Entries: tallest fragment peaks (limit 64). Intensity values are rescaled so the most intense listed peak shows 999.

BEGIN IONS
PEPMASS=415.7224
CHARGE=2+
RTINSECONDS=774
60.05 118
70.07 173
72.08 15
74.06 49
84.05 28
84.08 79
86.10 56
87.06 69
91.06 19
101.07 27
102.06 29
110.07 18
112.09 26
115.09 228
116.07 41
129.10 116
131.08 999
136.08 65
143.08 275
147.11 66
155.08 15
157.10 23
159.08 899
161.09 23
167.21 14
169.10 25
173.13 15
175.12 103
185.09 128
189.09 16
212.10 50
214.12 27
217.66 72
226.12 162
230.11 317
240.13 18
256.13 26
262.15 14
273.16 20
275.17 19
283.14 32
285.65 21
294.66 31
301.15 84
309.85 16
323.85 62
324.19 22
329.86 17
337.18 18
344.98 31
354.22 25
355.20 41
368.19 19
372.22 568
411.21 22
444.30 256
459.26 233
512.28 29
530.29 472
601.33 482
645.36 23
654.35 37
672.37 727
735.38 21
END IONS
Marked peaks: 147.11 y1; 275.17 y2; 372.22 y3; 459.26 y4; 530.29 y5; 601.33 y6; 672.37 y7; 159.08 b2; 230.11 b3; 301.15 b4; 129.10 y1-18; 354.22 y3-18; 355.20 y3-17; 512.28 y5-18; 654.35 y7-18; 212.10 b3-18; 283.14 b4-18; 60.05 a1; 131.08 a2; 273.16 a4; 115.09 internal AA-28; 143.08 internal AA; 157.10 internal SP-28; 185.09 internal SP; 214.12 internal AAA; 226.12 internal PQ; 256.13 internal ASP; 70.07 P immonium; 84.05 Q-17 immonium; 84.08 K-17 immonium; 101.07 Q immonium
Candidate: SAAAASPQK
Probability correct: 0.99
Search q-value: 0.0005 | Protein: Akirin-2 (AKIRIN2, Q53H80) | Protein positions: 52-60 | Neutral mass: 829.430 Da | Residues whose order the peaks leave open: S1-A2

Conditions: Derived from Homo sapiens. The sample: extract: MHC class I immunoprecipitated peptides. The peptides were analyzed without enzymatic digestion. Spectrometer: orbitrap.